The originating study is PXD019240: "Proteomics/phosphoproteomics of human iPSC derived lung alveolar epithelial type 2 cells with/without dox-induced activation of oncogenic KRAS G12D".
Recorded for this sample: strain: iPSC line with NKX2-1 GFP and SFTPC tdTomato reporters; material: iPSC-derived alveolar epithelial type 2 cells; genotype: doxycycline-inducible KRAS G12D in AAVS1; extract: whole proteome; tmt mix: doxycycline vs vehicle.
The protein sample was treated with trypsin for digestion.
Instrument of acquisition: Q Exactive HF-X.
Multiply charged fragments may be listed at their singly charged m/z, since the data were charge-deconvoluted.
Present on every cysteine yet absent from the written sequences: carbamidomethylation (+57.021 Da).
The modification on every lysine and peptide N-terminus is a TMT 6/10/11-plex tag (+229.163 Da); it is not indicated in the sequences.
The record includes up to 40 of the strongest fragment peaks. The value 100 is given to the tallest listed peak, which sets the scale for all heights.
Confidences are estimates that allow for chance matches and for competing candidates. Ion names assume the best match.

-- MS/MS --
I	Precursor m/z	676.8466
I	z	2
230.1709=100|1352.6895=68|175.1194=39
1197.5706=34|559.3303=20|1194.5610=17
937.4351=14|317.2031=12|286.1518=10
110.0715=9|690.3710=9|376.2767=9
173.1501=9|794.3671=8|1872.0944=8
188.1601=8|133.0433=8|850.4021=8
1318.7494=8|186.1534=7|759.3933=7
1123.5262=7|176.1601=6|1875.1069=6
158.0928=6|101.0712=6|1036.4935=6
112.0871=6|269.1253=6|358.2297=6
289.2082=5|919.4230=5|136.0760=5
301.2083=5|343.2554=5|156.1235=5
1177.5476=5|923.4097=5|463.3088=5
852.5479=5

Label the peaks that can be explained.
175.1194: y1 +R
794.3671: y6
923.4097: y7 +E
1036.4935: y8 +L
317.2031: b1 +S
559.3303: b3 +LE
690.3710: b4 +M
850.4021: b5 +C
937.4351: b6 +S
158.0928: y1-NH3
286.1518: y2-NH3
919.4230: b6-H2O
289.2082: a1
1352.6895: precursor
101.0712: imm. Q
112.0871: imm. R-NH3
133.0433: imm. C(cam)
230.1709: cleaved tag

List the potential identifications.
SLEMCSIQR (very high, 99%)

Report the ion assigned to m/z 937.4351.
m/z 937.4351, ion b6, the first 6 residues (SLEMCS), charge 1+.